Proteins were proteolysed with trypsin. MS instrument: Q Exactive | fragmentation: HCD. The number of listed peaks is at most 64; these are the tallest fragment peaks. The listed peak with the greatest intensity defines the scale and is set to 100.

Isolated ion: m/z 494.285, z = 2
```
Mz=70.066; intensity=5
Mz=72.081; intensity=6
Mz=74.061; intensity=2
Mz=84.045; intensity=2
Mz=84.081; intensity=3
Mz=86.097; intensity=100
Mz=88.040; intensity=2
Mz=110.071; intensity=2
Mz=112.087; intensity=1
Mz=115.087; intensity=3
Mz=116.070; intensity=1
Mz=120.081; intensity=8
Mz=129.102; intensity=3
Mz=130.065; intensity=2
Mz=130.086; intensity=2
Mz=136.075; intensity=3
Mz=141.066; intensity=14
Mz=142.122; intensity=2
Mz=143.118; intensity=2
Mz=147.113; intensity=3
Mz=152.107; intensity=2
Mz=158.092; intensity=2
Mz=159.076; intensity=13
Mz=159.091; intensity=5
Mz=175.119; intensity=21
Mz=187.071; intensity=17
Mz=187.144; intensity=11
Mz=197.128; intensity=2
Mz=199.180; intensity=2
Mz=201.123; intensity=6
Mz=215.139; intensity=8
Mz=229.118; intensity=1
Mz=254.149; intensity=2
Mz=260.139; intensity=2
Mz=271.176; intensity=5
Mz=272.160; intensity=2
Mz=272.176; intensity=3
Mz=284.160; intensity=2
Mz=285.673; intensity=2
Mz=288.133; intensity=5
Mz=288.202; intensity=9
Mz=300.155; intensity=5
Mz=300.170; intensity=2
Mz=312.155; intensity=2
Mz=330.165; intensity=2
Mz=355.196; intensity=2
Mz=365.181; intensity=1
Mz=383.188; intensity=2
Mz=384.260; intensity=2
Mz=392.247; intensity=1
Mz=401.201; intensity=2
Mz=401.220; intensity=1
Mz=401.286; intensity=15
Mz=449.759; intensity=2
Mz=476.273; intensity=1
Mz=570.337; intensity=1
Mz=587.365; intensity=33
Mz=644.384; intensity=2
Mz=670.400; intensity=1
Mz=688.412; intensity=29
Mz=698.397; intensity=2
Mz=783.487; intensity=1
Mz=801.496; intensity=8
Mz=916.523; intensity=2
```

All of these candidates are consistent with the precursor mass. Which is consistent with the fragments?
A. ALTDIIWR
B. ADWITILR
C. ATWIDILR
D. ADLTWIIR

Option D. The counts of b and y ions that match are 4 for A, 6 for B, 4 for C and 10 for D.

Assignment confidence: 0.99
Explained peaks: 175.119: y1 +R, 288.202: y2 +I, 401.286: y3 +I, 587.365: y4 +W, 688.412: y5 +T, 801.496: y6 +L, 916.523: y7 +D, 187.071: b2 +AD, 300.155: b3 +L, 401.201: b4 +T, 158.092: y1-NH3, 271.176: y2-NH3, 384.260: y3-NH3, 570.337: y4-NH3, 285.673: y4-NH3++, 670.400: y5-H2O, 783.487: y6-H2O, 392.247: y6-H2O++, 449.759: y7-H2O++, 383.188: b4-H2O, 159.076: a2, 272.160: a3, 187.144: internal LT-CO, 197.128: internal LT-H2O, 201.123: internal DL-CO, 215.139: internal LT, 229.118: internal DL, 260.139: internal TW-CO, 272.176: internal WI-CO, 288.133: internal TW, 300.170: internal WI, 312.155: internal DLT-H2O, 330.165: internal DLT, 401.220: internal LTW, 74.061: immonium T, 86.097: immonium L/I, 88.040: immonium D, 112.087: immonium R-NH3, 159.091: immonium W